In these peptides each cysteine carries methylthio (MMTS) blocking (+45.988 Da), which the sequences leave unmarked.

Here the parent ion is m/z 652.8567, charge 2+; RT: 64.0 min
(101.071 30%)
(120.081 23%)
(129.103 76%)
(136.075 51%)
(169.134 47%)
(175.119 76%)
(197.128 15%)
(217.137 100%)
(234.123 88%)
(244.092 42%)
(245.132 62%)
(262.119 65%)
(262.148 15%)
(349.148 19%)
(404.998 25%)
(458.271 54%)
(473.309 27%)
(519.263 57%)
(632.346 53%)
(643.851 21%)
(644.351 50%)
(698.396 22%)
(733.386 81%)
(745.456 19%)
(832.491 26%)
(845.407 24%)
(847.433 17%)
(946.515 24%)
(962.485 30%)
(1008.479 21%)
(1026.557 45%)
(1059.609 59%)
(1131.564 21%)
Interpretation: NFSLQTRPVSR
Probability correct: 99%
Modifications: none
Monoisotopic mass: 1303.6997 Da
Precursor mass error: -0.6 ppm
Share of listed intensity explained: 38%
Bonds covered: 5 of 10
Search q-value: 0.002
Source protein: Serine/threonine-protein kinase GIN4 (GIN4, Q12263)
Species: Saccharomyces cerevisiae
Observed mass: 1303.699 Da
Order taken from the database: N1-F2, L4-R7, P8-V9
Ions assigned: imm(Q) = 101.071, imm(F) = 120.081, y1 = 175.119, a2 = 234.123, b2 = 262.119, y2 = 262.148, b3 = 349.148, y4 = 458.271, precursor-H2O(2+) = 643.851, precursor-NH3(2+) = 644.351, y6-NH3 = 698.396, b7 = 847.433, y9-NH3 = 1026.557

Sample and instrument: Species: Saccharomyces cerevisiae. Protease: trypsin. MS used: Q Exactive.